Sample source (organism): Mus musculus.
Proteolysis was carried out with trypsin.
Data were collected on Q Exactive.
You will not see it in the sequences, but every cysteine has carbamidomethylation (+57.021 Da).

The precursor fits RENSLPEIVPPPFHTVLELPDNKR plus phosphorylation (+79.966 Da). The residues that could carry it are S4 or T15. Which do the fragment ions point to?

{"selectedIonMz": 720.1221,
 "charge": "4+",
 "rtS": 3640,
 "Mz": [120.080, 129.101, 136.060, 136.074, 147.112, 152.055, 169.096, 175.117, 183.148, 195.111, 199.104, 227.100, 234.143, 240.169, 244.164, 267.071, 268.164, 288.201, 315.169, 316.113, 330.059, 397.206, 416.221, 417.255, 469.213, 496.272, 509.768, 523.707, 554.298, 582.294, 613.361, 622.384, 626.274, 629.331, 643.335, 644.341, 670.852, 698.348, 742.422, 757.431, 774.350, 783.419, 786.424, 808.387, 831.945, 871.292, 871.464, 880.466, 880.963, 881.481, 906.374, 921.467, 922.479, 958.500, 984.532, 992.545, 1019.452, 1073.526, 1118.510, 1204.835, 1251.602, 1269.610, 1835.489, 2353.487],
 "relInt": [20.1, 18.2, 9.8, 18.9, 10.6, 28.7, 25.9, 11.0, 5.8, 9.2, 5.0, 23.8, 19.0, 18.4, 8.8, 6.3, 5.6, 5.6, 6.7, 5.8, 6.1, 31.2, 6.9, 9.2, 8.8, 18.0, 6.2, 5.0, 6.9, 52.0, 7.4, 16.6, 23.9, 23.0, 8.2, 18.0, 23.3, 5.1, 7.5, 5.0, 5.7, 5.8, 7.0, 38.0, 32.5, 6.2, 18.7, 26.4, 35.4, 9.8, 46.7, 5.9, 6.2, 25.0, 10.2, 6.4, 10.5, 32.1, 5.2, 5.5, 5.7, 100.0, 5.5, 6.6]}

Site = S4; peptide = RENS[Phospho]LPEIVPPPFHTVLELPDNKR. The ion evidence from y14++ at 831.945, y15++ at 880.466 and b7 at 906.374 matches a modified S4 and not a modification on T15.

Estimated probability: 99%
Fragment assignments: immonium F at 120.08, y1 at 175.12, y5++ at 315.17, y3 at 417.26, b4-H3PO4 at 469.21, b5-H3PO4 at 582.29, y5 at 629.33, y6 at 742.42, y13++ at 783.42, b7-H3PO4 at 808.39, y14++ at 831.95, y7 at 871.46, y15++ at 880.47, y15++ isotope at 880.96, b7 at 906.37, b8-H3PO4 at 921.47, y8 at 984.53, b8 at 1019.45, b9 at 1118.51